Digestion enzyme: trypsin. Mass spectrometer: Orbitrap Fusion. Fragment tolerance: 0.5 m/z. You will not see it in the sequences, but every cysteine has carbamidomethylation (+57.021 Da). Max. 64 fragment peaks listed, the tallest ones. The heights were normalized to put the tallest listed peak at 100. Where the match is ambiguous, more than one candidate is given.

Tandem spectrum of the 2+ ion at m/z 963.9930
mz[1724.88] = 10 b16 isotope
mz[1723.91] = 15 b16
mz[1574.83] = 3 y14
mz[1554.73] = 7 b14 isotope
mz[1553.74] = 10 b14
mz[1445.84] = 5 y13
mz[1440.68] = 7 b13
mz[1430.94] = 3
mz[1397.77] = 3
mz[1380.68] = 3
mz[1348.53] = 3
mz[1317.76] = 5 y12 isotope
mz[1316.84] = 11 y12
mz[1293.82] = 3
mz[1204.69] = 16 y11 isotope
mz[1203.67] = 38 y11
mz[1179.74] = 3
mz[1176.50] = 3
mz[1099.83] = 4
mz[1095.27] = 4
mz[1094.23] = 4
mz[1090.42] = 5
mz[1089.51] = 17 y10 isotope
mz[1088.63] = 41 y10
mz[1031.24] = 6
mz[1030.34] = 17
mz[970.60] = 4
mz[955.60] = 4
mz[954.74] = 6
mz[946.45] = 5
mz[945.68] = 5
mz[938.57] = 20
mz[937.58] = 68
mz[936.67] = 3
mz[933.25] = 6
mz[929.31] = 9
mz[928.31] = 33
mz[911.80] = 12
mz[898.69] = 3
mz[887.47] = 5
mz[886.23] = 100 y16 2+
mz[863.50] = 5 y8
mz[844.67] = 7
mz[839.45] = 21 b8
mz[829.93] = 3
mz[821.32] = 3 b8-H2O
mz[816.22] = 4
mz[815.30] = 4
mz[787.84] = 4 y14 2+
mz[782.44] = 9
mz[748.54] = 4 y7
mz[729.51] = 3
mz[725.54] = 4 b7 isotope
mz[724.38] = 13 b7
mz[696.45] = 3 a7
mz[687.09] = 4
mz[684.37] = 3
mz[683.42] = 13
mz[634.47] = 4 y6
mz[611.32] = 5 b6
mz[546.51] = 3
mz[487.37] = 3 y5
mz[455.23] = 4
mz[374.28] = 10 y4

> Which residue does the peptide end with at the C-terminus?
K (lysine).

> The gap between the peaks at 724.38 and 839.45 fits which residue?
gap=115.07; residue=aspartate (D); residue mass=115.03

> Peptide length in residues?
It contains 18 residues.

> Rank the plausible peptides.
GVPVEEIDPQDNFIGLGK (99%)

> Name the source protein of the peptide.
Glutathione biosynthesis bifunctional protein GshAB (gshAB, A0ABT5UR98), residues 465 to 482.